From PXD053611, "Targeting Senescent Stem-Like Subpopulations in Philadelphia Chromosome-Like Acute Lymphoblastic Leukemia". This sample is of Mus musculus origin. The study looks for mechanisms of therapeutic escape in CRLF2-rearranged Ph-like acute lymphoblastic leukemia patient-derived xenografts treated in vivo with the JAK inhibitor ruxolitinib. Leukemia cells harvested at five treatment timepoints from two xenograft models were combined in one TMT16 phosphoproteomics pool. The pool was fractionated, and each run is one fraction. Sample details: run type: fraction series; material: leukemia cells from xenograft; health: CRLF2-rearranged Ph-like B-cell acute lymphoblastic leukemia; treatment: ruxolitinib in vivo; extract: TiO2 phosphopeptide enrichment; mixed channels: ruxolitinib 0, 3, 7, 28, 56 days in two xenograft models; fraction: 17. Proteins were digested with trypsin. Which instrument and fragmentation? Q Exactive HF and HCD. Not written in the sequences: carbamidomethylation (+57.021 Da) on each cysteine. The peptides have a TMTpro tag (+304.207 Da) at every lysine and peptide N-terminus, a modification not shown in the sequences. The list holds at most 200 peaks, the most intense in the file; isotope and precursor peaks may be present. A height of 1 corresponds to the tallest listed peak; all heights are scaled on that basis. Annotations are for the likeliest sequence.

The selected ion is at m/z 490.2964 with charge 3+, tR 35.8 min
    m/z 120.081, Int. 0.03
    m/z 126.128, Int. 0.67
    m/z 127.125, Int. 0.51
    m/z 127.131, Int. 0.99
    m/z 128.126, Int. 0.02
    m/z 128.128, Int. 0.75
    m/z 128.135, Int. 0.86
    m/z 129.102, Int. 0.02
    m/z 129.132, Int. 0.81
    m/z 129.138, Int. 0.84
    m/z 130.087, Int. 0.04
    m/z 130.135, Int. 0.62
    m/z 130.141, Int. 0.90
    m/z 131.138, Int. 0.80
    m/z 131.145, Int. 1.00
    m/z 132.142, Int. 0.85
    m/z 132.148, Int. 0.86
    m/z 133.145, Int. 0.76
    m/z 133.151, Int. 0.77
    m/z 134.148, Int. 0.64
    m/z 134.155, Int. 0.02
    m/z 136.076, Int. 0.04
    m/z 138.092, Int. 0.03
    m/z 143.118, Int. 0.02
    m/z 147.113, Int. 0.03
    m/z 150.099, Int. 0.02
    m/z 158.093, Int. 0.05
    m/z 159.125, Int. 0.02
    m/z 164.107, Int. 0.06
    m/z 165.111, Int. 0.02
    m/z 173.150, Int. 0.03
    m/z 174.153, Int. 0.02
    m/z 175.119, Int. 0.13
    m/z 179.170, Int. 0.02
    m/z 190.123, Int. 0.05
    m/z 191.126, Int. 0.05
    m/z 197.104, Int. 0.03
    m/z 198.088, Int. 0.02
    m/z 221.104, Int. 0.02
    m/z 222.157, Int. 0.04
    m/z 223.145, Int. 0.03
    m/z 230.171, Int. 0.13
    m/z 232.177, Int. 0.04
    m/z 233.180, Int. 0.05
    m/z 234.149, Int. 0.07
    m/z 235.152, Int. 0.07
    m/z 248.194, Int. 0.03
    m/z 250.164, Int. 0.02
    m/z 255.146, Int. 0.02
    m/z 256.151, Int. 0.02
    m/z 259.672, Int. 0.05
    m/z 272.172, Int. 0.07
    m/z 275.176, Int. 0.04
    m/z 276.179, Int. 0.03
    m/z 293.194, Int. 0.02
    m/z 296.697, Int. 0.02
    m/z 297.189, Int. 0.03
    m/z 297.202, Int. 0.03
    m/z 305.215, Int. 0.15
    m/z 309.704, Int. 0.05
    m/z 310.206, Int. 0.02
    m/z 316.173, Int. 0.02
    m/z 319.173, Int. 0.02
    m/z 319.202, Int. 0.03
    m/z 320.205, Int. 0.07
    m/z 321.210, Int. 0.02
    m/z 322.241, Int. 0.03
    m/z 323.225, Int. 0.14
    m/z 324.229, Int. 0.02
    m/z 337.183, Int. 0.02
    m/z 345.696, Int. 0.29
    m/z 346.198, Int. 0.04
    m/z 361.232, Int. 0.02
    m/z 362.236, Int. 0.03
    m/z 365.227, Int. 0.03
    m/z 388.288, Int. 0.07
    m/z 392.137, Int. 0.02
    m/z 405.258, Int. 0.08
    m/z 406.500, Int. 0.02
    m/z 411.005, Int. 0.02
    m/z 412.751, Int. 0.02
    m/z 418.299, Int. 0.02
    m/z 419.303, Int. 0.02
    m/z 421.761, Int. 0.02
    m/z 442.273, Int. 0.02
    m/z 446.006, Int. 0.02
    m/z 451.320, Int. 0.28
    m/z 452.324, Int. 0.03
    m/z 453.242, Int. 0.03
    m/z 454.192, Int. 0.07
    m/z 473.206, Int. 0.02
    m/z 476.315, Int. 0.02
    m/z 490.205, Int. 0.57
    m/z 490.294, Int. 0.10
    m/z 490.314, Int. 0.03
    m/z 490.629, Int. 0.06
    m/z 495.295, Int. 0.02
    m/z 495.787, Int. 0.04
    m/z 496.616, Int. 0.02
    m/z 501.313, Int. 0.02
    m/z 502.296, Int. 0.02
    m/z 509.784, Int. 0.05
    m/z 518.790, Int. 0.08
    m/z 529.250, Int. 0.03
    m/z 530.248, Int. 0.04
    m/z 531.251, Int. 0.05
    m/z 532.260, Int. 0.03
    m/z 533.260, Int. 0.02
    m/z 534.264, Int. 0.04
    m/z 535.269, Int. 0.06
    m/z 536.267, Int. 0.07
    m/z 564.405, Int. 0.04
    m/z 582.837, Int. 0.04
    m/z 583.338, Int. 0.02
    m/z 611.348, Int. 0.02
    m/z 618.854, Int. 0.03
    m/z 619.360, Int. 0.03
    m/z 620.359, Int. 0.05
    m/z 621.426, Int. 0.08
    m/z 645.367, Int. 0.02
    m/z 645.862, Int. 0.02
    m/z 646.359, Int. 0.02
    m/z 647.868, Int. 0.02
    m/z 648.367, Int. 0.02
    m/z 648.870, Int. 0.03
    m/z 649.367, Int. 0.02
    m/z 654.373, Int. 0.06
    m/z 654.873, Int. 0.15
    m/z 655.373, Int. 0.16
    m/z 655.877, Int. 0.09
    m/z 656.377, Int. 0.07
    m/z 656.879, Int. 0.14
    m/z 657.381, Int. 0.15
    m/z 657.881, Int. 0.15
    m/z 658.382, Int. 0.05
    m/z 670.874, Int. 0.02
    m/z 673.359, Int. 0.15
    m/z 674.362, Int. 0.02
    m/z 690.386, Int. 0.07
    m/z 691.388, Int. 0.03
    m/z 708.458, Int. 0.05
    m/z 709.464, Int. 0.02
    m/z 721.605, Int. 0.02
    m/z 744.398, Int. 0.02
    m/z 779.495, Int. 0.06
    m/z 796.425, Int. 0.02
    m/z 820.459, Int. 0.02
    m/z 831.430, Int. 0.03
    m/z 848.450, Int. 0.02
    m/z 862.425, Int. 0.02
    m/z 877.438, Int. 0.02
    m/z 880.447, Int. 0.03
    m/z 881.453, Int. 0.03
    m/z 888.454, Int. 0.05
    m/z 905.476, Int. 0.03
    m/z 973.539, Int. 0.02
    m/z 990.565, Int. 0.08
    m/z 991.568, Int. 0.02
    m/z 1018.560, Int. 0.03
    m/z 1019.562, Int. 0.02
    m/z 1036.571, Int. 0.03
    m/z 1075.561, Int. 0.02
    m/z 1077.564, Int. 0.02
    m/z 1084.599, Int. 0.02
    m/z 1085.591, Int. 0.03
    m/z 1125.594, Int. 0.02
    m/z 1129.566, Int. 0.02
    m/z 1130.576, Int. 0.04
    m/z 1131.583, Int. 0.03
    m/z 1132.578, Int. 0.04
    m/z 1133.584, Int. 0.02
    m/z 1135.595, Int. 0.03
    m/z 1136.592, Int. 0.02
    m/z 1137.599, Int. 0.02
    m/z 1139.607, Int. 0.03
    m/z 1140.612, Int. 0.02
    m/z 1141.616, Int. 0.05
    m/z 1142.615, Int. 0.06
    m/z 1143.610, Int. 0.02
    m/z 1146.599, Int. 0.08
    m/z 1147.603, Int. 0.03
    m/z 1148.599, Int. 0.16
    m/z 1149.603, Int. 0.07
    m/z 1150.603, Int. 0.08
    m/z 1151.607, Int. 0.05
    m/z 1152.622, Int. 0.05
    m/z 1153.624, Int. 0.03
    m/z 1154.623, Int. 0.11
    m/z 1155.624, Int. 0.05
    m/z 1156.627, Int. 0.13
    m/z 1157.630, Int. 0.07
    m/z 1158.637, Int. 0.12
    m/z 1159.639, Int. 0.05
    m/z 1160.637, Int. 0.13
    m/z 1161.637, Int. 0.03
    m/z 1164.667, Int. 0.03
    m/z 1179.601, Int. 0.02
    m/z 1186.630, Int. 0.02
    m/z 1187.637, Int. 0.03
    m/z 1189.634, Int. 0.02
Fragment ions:
| m/z | ion |
|---|---|
| 126.128 | reporter |
| 127.125 | reporter |
| 127.131 | reporter |
| 128.126 | reporter |
| 128.128 | reporter |
| 128.135 | reporter |
| 129.132 | reporter |
| 129.138 | reporter |
| 130.135 | reporter |
| 130.141 | reporter |
| 131.138 | reporter |
| 131.145 | reporter |
| 132.142 | reporter |
| 132.148 | reporter |
| 133.145 | reporter |
| 133.151 | reporter |
| 134.148 | reporter |
| 134.155 | reporter |
| 259.672 | b2 2+ |
| 305.215 | cleaved tag |
| 337.183 | b4-NH3 2+ |
| 345.696 | b4 2+ |
| 346.198 | b4 2+ M+1 |
| 362.236 | b1 |
| 451.320 | y1 |
| 452.324 | y1 M+1 |
| 453.242 | b7 2+ |
| 490.294 | prec 3+ |
| 490.629 | prec 3+ M+1 |
| 501.313 | b2-NH3 |
| 509.784 | b8 2+ |
| 564.405 | y2 |
| 621.426 | y3 |
| 673.359 | b4-NH3 |
| 674.362 | b4-NH3 M+1 |
| 690.386 | b4 |
| 691.388 | b4 M+1 |
| 708.458 | y4 |
| 709.464 | y4 M+1 |
| 744.398 | b5-NH3 |
| 779.495 | y5 |
| 820.459 | a6 |
| 831.430 | b6-NH3 |
| 848.450 | b6 |
| 888.454 | b7-NH3 |
| 905.476 | b7 |
| 990.565 | a8 |
| 991.568 | a8 M+1 |
| 1018.560 | b8 |
| 1019.562 | b8 M+1 |
First choice: GRGDASGLK
Estimated confidence: almost certain, 99%
PTMs: only the fixed ones
Calculated monoisotopic mass: 1467.8655 Da
Precursor error: +1.3 ppm
Explained intensity: 68%
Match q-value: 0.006
Observed mass: 1467.867 Da
Order not fixed by the main ion series: G3-D4